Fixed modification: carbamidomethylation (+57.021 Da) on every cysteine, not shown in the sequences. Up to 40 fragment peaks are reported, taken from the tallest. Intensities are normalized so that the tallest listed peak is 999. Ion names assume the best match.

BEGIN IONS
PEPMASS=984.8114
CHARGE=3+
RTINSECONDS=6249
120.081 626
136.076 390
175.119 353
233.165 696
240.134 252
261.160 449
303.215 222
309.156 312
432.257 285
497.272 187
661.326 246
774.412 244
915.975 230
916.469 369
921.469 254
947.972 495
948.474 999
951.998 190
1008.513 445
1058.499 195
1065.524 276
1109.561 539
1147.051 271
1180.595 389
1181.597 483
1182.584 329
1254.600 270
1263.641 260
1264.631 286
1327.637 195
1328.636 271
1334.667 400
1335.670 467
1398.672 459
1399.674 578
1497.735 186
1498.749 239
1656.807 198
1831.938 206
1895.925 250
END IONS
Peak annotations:
175.119: y(1) +R
303.215: y(2) +K
432.257: y(3) +E
774.412: y(6) +LND
921.469: y(7) +F
1008.513: y(8) +S
1109.561: y(9) +T
1180.595: y(10) +A
1327.637: y(11) +M[Oxidation]
1398.672: y(12) +A
1497.735: y(13) +V
947.972: y(18) 2+
261.160: b(2) +FL
661.326: b(7)
1058.499: b(10) +YYA
1263.641: y(11)-CH4SO
1334.667: y(12)-CH4SO
915.975: y(18)-CH4SO 2+
233.165: a(2)
240.134: int. APA
497.272: int. PAASAV
120.081: immonium F
136.076: immonium Y
916.469: y(18)-CH4SO 2+ isotope
948.474: y(18) 2+ isotope
1181.597: y(10) isotope
1328.636: y(11) isotope
1335.670: y(12)-CH4SO isotope
1399.674: y(12) isotope
1498.749: y(13) isotope
Assignment: FLGQGSAYYAPAASAVAM[Oxidation]ATSFLNDEKR
ID confidence: secure
Other contenders: none close
Molecular formula: C131H198N34O42S
Error: +0.0 ppm
Bonds covered: 14 of 27
Residues the ladder does not order: F1-L2, G3-A7, Y8-A10, P11-A15, L23-D25

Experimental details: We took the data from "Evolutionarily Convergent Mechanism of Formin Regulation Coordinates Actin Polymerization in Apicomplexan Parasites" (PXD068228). The specimen is from Toxoplasma gondii ME49. Conditions of this sample: strain: ME49; extract: in-gel tryptic digest. Digest: trypsin. The experiment used Orbitrap Eclipse as its mass spectrometer.